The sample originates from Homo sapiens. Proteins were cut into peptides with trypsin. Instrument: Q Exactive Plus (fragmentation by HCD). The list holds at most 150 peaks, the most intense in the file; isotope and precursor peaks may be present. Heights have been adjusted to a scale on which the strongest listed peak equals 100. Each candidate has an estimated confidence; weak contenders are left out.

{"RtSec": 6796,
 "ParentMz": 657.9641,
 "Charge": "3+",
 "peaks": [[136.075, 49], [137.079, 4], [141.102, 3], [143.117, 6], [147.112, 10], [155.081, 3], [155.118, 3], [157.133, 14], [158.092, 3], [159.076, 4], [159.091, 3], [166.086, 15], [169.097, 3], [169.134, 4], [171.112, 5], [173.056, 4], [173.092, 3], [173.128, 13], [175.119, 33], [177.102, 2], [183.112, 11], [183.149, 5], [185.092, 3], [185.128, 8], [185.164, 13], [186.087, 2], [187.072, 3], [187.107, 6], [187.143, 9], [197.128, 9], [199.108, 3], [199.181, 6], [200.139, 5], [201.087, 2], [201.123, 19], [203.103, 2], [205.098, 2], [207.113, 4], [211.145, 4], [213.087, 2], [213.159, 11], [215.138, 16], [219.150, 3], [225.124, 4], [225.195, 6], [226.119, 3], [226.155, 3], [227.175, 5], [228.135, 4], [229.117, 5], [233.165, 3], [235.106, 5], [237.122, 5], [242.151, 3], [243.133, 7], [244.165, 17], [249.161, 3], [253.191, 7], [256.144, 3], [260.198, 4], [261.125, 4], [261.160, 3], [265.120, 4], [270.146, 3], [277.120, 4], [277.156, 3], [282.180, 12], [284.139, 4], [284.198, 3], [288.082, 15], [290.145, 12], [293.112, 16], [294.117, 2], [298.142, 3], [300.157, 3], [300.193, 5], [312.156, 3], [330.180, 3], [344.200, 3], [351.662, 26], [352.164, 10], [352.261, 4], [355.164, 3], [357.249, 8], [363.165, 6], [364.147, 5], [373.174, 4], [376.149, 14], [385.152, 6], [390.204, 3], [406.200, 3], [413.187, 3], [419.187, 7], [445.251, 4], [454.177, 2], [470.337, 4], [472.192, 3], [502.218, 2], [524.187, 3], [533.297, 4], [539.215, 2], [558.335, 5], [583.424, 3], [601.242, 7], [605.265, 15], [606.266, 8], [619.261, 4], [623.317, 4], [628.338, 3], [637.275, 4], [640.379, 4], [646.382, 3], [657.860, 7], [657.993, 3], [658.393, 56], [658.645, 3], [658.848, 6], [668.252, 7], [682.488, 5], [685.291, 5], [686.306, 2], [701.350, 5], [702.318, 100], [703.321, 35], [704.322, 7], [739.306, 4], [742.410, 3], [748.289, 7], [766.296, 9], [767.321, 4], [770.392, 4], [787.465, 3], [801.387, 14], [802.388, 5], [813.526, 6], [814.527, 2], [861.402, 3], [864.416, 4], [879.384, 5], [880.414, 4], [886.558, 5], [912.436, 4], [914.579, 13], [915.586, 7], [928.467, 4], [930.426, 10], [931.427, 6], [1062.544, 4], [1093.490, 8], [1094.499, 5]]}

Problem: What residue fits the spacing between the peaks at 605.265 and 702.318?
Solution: Between the peaks lies a gap of 97.053, matching proline (P), for which the residue mass is 97.053.

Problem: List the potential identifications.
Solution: Q[+0.9840]LC[+57.0215]SFEIYEVPWEDR
Estimated confidence: very strong, 99%

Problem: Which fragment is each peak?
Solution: 136.075: Y immonium, 137.079: Y immonium isotope, 158.092: y1-NH3, 159.091: W immonium, 169.134: internal-VP-CO, 175.119: y1, 197.128: internal-VP, 201.123: internal-EV-CO, 207.113: internal-SF-CO, 215.138: a2, 225.124: b2-H2O, 229.117: internal-EV, 235.106: internal-SF, 243.133: b2, 256.144: internal-PW-CO, 265.120: internal-YE-CO, 284.139: internal-PW, 290.145: y2, 293.112: internal-YE, 294.117: internal-YE isotope, 351.662: y5++, 352.164: y5++ isotope, 364.147: internal-SFE, 385.152: b3-H2O, 390.204: internal-FEI, 419.187: y3, 605.265: y4, 606.266: y4 isotope, 685.291: y5-NH3, 702.318: y5, 703.321: y5 isotope, 704.322: y5 2nd isotope, 748.289: b6-H2O, 801.387: y6, 802.388: y6 isotope, 879.384: b7, 930.426: y7, 931.427: y7 isotope, 1093.490: y8, 1094.499: y8 isotope

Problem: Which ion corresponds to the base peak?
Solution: You are looking at y5 at m/z 702.318, which corresponds to the last 5 residues (PWEDR), charge 1+.

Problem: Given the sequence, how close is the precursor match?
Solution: A theoretical m/z of 657.9646 puts the error at -0.8 ppm.

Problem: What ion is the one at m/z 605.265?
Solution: The signal at m/z 605.265 corresponds to y4, namely the last 4 residues (WEDR), charge 1+.